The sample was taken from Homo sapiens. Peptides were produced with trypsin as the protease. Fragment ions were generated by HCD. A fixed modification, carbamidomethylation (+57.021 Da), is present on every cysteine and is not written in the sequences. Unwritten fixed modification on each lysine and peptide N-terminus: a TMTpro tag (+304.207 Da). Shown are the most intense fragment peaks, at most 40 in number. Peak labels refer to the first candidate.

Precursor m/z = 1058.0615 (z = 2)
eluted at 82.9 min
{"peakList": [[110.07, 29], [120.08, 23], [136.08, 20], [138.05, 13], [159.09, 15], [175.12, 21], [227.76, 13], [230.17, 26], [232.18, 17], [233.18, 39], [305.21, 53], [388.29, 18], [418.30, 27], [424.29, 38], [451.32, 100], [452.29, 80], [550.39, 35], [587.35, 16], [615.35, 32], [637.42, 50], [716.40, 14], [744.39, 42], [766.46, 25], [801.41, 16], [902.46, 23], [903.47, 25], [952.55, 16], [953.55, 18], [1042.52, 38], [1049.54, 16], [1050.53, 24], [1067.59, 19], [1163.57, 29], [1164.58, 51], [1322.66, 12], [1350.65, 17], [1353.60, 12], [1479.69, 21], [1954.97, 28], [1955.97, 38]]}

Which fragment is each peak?
120.08  F immonium
136.08  Y immonium
159.09  W immonium
305.21  intact tag
424.29  a1
451.32  y1
452.29  b1
550.39  y2
587.35  a2
615.35  b2
637.42  y3
716.40  a3
744.39  b3
766.46  y4
801.41  b4
902.46  b5
903.47  b5 M+1
952.55  y5
953.55  y5 M+1
1049.54  b6
1163.57  b7

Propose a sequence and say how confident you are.
FYEGTFNWESVK (prob. 0.99)

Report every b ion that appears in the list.
b1, b2, b3, b4, b5, b6 and b7.

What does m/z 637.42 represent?
The signal at m/z 637.42 corresponds to y3, namely the last 3 residues (SVK), charge 1+.

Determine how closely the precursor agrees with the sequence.
A theoretical m/z of 1058.0558 puts the error at +5.4 ppm.